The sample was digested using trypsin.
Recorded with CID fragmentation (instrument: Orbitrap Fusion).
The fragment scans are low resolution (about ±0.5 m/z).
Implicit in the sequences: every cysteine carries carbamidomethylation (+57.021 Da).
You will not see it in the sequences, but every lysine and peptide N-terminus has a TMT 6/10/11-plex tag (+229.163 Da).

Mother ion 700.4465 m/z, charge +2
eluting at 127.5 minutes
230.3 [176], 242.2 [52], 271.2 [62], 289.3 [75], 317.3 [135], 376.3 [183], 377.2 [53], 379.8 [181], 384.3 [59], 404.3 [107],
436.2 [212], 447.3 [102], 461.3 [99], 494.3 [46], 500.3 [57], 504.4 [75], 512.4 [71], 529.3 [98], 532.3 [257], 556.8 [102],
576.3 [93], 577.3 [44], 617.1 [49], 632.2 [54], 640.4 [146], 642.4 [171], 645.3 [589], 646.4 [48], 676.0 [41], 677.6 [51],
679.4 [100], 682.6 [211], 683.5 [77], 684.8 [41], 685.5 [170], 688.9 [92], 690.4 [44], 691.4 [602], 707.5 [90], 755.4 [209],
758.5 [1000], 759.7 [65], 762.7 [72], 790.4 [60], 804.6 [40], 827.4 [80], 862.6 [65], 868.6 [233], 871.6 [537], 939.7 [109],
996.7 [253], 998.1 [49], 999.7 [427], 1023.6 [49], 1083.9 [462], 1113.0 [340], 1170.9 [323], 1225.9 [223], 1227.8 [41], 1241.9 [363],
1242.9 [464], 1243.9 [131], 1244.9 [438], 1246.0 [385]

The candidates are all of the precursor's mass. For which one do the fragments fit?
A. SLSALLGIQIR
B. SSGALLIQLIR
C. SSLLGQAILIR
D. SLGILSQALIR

Result: B, SSGALLIQLIR. Compare the matched b and y ions: 6 for A, 17 for B, 7 for C and 5 for D.

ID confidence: 0.99
Peak assignments: y4+ at 529.3, y5+ at 642.4, y6+ at 755.4, y7+ at 868.6, y8+ at 939.7, y9+ at 996.7, y10+ at 1083.9, b1+ at 317.3, b2+ at 404.3, b3+ at 461.3, b4+ at 532.3, b5+ at 645.3, b6+ at 758.5, b7+ at 871.6, b8+ at 999.7, b9+ at 1113.0, b10+ at 1225.9, y2-NH3+ at 271.2, y3-NH3+ at 384.3, y4-NH3+ at 512.4, a1+ at 289.3, a2+ at 376.3, a4+ at 504.4, precursor-H2O++ at 691.4, b5+ M+1 at 646.4